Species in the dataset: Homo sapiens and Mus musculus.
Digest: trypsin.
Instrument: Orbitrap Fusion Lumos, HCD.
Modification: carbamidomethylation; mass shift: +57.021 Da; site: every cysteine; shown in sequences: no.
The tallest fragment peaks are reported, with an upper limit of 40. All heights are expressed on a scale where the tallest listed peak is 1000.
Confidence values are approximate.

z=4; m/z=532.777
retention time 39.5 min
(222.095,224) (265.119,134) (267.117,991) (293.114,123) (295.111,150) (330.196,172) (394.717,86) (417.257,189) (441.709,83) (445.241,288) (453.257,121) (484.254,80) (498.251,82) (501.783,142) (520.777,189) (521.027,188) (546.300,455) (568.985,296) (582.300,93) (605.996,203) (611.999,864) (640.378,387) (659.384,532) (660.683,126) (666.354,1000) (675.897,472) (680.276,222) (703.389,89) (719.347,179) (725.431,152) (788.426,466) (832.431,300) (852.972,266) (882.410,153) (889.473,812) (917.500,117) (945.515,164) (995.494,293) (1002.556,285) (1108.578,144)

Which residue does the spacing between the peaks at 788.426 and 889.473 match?
Gap: 101.047 | Match: threonine (T) | Residue mass: 101.048

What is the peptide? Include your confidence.
MYEAYRQALLTELENRK (prob. 0.99)

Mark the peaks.
internal YE-CO 265.12
a2 267.12
internal YE 293.11
b2 295.11
y5++ 330.20
y6++ 394.72
y3 417.26
y7++ 445.24
y8++ 501.78
y4 546.30
y14+++ 568.99
y15+++ 612.00
y5 659.38
y16+++ 666.35
y6 788.43
y14++ 852.97
y7 889.47
y15++ 917.50
y8 1002.56

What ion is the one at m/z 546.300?
The peak at m/z 546.300 belongs to y4, i.e. the last 4 residues (ENRK), charge 1+.

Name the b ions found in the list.
b2.